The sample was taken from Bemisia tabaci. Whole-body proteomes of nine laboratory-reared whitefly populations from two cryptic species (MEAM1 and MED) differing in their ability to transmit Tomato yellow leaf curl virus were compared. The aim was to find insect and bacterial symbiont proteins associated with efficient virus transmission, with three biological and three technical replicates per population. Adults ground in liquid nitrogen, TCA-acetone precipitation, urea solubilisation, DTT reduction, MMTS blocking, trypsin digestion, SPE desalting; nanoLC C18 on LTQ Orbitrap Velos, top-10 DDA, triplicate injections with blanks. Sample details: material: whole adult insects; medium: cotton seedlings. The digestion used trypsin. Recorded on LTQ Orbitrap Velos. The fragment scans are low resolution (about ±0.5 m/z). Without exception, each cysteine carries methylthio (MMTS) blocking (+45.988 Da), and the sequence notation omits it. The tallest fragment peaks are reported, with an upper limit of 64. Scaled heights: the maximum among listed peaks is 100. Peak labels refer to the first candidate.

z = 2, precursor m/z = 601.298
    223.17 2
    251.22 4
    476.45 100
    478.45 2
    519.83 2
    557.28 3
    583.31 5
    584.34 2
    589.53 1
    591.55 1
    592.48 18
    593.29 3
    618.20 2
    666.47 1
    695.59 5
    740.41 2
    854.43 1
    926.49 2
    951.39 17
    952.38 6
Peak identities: 223.17 = a2, 251.22 = b2, 476.45 = y8^2, 519.83 = y9^2, 592.48 = precursor-H2O^2, 951.39 = y8, 952.38 = y8 13C
ID: YSPNFDIFAK (0.99)
Modifications: none | Molecular formula: C58H80N12O16 | Monoisotopic mass: 1200.5815 Da | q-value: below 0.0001 | Organism: Bemisia tabaci | Measured neutral mass: 1200.581 Da | Stretches of unproven order: P3-K10